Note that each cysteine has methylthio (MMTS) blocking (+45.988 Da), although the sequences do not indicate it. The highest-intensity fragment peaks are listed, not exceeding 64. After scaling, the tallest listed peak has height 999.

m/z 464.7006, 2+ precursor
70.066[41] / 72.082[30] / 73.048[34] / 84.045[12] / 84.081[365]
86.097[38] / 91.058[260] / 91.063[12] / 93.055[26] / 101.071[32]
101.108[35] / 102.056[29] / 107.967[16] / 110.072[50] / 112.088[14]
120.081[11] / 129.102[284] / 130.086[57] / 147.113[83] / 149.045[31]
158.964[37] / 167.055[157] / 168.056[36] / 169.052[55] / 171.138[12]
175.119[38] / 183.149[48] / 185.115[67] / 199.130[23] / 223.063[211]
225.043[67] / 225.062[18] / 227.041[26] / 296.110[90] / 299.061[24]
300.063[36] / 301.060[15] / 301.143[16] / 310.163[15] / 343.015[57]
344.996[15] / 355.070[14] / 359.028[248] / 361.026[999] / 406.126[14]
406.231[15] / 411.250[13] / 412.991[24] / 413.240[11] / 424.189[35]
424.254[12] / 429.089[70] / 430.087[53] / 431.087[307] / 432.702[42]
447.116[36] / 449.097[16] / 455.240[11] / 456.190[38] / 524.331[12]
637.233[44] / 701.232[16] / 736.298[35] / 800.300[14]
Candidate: KVM[Oxidation]EECK
Confidence in the match: highly likely, 90%
Other possibilities: none in contention
Elemental formula: C36H65N9O13S3
Monoisotopic mass: 927.3864 Da
Share of listed intensity explained: 26%
Bonds covered: 4 of 6
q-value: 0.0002
Protein: Vesicle-associated membrane protein-associated protein B/C (VAPB, O95292)
Position in protein: 168-174
Measured neutral mass: 927.387 Da
Stretches of unproven order: M3-E5
Identified fragments:
- imm. V, 72.082
- imm. E-H2O, 84.045
- imm. K-NH3, 84.081
- a1, 101.108
- imm. E, 102.056
- y1-H2O, 129.102
- y1-NH3, 130.086
- y1, 147.113
- y2, 296.110
- precursor-CH4SO^2, 432.702
- precursor-NH3^2, 456.190
- y5-CH4SO, 637.233
- y5, 701.232
- y6-CH4SO, 736.298
- y6, 800.300

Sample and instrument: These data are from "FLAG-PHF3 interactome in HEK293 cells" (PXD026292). Sample species: Homo sapiens. Sample conditions: strain: HEK293T; material: cells (anti-FLAG immunoprecipitate); time: 48 h after transfection; extract: glycine eluate, trypsin digest. Peptides were produced with trypsin as the protease. How were the spectra acquired? On Q Exactive, using HCD.